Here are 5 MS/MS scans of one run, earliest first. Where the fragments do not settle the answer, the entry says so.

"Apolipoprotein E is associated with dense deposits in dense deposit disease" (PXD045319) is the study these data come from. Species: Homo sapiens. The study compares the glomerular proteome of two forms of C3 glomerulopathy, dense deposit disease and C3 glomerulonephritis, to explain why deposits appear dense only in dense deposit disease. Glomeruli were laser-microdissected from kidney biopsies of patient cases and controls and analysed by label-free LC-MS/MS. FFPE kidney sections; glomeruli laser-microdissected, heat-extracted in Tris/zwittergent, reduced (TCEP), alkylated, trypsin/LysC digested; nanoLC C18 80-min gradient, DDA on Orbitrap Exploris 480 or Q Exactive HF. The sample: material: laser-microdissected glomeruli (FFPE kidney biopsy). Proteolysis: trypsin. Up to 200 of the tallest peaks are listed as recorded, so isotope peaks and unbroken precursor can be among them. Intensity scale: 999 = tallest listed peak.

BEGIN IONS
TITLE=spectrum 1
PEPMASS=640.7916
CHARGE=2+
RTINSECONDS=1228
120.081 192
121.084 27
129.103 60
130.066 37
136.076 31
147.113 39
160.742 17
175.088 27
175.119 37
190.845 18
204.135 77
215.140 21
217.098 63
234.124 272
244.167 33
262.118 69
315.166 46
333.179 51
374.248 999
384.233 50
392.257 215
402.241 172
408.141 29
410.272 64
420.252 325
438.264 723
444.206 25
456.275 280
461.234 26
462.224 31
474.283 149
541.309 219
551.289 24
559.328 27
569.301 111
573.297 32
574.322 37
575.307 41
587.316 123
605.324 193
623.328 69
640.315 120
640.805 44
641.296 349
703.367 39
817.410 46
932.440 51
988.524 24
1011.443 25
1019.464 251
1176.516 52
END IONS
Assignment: NFSDNQLQ(deam)EGK
Chance of being right: 75%
Could also be: NFSDNQ(deam)LQEGK (confidence 20%)
Too few site-determining ions to place the modification firmly.
Protein match: Transgelin-2 (TAGLN2, P37802) | Protein's organism: Homo sapiens
Annotation (top candidate): 120.081 -> Imm-F, 121.084 -> Imm-F isotope, 129.103 -> y1-H2O, 147.113 -> y1, 204.135 -> y2, 234.124 -> a2, 262.118 -> b2, 315.166 -> y3-H2O, 333.179 -> y3, 444.206 -> y4-H2O, 462.224 -> y4, 575.307 -> y5, 703.367 -> y6, 817.410 -> y7, 932.440 -> y8, 1019.464 -> y9

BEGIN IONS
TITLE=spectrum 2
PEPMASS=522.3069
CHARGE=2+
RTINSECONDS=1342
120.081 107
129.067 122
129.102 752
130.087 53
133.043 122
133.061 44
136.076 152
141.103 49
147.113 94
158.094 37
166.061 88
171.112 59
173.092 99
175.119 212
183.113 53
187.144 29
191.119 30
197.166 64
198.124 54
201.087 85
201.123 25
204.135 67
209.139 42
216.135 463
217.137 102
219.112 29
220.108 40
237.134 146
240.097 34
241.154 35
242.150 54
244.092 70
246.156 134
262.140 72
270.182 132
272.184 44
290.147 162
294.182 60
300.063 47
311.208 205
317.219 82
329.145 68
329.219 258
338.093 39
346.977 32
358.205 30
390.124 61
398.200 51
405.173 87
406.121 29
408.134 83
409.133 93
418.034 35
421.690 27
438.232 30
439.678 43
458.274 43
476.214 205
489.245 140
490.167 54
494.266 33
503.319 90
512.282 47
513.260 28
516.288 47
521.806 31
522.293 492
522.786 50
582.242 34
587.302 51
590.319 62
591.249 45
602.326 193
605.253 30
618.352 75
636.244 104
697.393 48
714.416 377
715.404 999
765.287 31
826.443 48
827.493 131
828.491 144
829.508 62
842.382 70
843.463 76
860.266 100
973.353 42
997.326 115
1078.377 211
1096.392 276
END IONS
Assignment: SKLPN(deam)SVLGK
Chance of being right: 99%
Could also be: nothing close
Mods: deamidation on N5 | Monoisotopic mass: 1042.6023 Da | Bonds covered: 7 of 9
Annotation: 129.102 -> y1-H2O, 130.087 -> y1-NH3, 147.113 -> y1, 198.124 -> b2-H2O, 204.135 -> y2, 216.135 -> b2, 217.137 -> b2 isotope, 270.182 -> int. VLG, 311.208 -> b3-H2O, 317.219 -> y3, 329.219 -> b3, 358.205 -> y7++, 503.319 -> y5, 618.352 -> y6, 697.393 -> y7-H2O, 715.404 -> y7, 828.491 -> y8

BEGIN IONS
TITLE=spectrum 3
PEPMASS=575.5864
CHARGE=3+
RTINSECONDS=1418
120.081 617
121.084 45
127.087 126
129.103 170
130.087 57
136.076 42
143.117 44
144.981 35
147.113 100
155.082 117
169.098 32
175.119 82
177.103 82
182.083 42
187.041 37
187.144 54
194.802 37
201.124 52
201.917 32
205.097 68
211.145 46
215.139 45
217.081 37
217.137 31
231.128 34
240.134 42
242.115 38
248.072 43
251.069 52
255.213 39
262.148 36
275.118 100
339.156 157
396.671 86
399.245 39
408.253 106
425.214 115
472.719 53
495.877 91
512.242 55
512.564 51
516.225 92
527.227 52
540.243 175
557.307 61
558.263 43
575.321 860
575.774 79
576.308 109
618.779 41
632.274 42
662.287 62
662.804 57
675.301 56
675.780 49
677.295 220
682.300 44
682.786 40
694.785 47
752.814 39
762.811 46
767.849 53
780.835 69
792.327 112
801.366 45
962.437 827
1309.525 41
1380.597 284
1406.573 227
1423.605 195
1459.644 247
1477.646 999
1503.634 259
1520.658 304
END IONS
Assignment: FGPGSC(cam)RGLDHDYSR selected as M+1
Chance of being right: 90%
Could also be: nothing close
Mods: carbamidomethylation on C6 | Monoisotopic mass: 1722.7533 Da | Bonds covered: 8 of 14
Annotation: 120.081 -> Imm-F, 121.084 -> Imm-F isotope, 136.076 -> Imm-Y, 175.119 -> y1, 177.103 -> a2, 205.097 -> b2, 242.115 -> int. PGS, 262.148 -> y2, 339.156 -> y5++, 396.671 -> y6++, 425.214 -> y3, 472.719 -> y8-H2O++, 540.243 -> y4, 677.295 -> y5, 792.327 -> y6, 962.437 -> y8

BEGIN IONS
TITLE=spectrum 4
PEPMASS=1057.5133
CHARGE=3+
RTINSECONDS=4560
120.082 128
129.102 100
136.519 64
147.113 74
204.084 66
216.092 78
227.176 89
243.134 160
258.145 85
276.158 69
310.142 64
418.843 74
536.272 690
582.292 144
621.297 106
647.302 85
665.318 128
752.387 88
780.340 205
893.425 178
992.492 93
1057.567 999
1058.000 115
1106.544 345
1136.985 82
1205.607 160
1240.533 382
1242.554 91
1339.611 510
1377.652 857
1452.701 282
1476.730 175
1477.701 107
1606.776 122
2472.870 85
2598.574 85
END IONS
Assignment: GGPADLAGLEDEDVIIEVN(deam)GVNVLDEPYEK
Chance of being right: 90%
Could also be: nothing close
Mods: deamidation on N19 | Monoisotopic mass: 3169.5191 Da | Bonds covered: 16 of 29
Annotation: 129.102 -> y1-H2O, 147.113 -> y1, 227.176 -> int. II, 243.134 -> int. LE, 258.145 -> y2-H2O, 276.158 -> y2, 536.272 -> y4, 582.292 -> b7, 621.297 -> b8-H2O, 647.302 -> y5-H2O, 665.318 -> y5, 752.387 -> b9, 780.340 -> y6, 893.425 -> y7, 992.492 -> y8, 1106.544 -> y9, 1205.607 -> y10, 1240.533 -> b13, 1339.611 -> b14, 1377.652 -> y12, 1452.701 -> b15, 1476.730 -> y13

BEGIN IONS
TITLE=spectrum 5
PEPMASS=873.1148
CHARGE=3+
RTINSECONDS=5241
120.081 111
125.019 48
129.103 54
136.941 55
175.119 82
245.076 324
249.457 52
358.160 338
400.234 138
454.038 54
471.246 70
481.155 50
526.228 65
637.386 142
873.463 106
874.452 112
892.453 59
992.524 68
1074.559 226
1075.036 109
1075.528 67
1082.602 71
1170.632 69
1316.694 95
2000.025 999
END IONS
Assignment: DELLFPSWEALFSGSEGPLK(me)PGAR
Chance of being right: 30%
Could also be: DELLFPSWEALFSGSE(me)GPLKPGAR (confidence 10%)
Too few site-determining ions to place the modification firmly.
Annotation (top candidate): 120.081 -> Imm-F, 175.119 -> y1, 245.076 -> b2, 358.160 -> b3, 400.234 -> y4, 471.246 -> b4, 1082.602 -> y11, 1316.694 -> y13, 2000.025 -> y19